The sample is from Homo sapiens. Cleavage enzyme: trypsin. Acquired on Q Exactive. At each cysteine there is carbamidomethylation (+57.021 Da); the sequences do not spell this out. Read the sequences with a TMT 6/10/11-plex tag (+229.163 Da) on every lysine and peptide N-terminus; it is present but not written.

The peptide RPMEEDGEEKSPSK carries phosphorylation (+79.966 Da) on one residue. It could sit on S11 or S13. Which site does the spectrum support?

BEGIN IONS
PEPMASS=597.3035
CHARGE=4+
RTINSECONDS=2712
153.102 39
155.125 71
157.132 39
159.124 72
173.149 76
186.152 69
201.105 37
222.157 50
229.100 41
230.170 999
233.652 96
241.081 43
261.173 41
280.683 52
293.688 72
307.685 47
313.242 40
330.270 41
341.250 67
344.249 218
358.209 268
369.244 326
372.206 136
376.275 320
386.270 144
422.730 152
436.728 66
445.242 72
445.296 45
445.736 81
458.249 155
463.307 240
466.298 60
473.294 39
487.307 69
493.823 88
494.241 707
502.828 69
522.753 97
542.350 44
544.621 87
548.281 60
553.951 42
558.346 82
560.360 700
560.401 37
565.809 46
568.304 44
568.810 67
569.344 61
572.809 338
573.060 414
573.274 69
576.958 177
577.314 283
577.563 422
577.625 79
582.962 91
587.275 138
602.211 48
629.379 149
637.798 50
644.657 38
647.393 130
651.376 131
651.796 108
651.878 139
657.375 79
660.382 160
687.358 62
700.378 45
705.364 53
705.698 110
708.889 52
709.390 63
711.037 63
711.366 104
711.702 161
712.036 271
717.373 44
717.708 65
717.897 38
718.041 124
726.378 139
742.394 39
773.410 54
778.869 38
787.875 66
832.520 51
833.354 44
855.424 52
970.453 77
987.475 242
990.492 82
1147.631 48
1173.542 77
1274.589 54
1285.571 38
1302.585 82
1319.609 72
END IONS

When tested against y3++ at 280.683, y2+ at 463.307 and y3+ at 560.360, the placement at S11 holds and the placement at S13 does not. S11 is the modified position, so the peptide reads RPMEEDGEEKS[Phospho]PSK.

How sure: almost certain
Annotation: 230.170 -> cleaved tag | 233.652 -> b2-NH3++ | 280.683 -> y3++ | 307.685 -> b3++ | 372.206 -> b4++ | 376.275 -> y1+ | 386.270 -> b1+ | 436.728 -> b5++ | 445.296 -> y2-H2O+ | 463.307 -> y2+ | 466.298 -> b2-NH3+ | 493.823 -> y5-H3PO4++ | 494.241 -> b6++ | 522.753 -> b7++ | 542.350 -> y3-H2O+ | 553.951 -> b10+++ | 558.346 -> y6-H3PO4++ | 560.360 -> y3+ | 572.809 -> prec-H3PO4++++ | 573.060 -> prec-H3PO4++++ M+1 | 587.275 -> b8++ | 602.211 -> internal PMEED | 629.379 -> y4-H3PO4+ | 651.376 -> y8-H3PO4++ | 651.796 -> b9++ | 651.878 -> y8-H3PO4++ M+1 | 708.889 -> y9-H3PO4++ | 709.390 -> y9-H3PO4++ M+1 | 726.378 -> b4-NH3+ | 773.410 -> y10-H3PO4++ | 855.424 -> b5-NH3+ | 970.453 -> b6-NH3+ | 987.475 -> b6+ | 1173.542 -> b8+ | 1274.589 -> a9+ | 1302.585 -> b9+